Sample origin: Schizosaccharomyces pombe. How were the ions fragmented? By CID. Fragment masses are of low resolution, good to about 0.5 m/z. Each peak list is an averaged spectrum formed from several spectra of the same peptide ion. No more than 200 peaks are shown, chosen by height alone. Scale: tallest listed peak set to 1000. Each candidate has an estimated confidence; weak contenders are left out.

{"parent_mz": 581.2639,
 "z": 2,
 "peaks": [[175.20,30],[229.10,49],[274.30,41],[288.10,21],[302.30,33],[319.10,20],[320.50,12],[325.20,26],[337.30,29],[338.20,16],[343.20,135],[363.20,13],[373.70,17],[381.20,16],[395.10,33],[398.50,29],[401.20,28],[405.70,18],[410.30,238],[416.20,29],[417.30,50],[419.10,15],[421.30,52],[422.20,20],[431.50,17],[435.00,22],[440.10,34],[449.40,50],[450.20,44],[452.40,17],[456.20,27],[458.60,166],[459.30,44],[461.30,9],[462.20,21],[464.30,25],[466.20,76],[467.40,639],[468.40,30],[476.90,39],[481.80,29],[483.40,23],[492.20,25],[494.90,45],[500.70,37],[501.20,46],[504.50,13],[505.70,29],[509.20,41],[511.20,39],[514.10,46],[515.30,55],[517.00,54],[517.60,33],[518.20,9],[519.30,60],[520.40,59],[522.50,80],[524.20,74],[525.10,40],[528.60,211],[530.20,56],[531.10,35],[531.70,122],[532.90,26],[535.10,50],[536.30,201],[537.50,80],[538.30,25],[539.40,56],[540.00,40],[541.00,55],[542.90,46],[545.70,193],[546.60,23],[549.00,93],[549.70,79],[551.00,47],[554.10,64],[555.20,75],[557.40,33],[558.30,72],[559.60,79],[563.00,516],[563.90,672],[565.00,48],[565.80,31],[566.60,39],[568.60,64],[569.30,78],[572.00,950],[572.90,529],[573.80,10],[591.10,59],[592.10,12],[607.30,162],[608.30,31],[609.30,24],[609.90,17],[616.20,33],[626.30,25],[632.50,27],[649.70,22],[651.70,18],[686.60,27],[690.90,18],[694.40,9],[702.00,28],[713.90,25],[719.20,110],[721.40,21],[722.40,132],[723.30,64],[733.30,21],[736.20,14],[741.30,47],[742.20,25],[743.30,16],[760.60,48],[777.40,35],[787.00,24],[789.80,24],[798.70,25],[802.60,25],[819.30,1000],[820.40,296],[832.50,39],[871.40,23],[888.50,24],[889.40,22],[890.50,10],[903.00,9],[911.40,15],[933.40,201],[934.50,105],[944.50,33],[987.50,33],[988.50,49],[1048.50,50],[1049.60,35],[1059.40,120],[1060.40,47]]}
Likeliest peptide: IDNPDADM[Oxidation]VR
How sure: 99%
Alternative assignments: none in contention
Modified residues: oxidation on M8 | Molecular formula: C46H76N14O19S | Intensity explained: 41% | Backbone bonds with an ion: 9 of 9 | Source protein: Putative ATP-dependent RNA helicase PB1A10.06c (SPAPB1A10.06c, Q9HDY4) | Location: 342-351 | Order taken from the database: none
What each peak is:
175.20	y1
274.30	y2
421.30	y3
536.30	y4
607.30	y5
722.40	y6
819.30	y7
410.30	y7++
933.40	y8
467.40	y8++
1048.50	y9
229.10	b2
343.20	b3
555.20	b5
626.30	b6
741.30	b7
987.50	b9
325.20	b3-H2O
572.00	precursor-H2O++
742.20	b7 M+1
820.40	y7 M+1
934.50	y8 M+1
1049.60	y9 M+1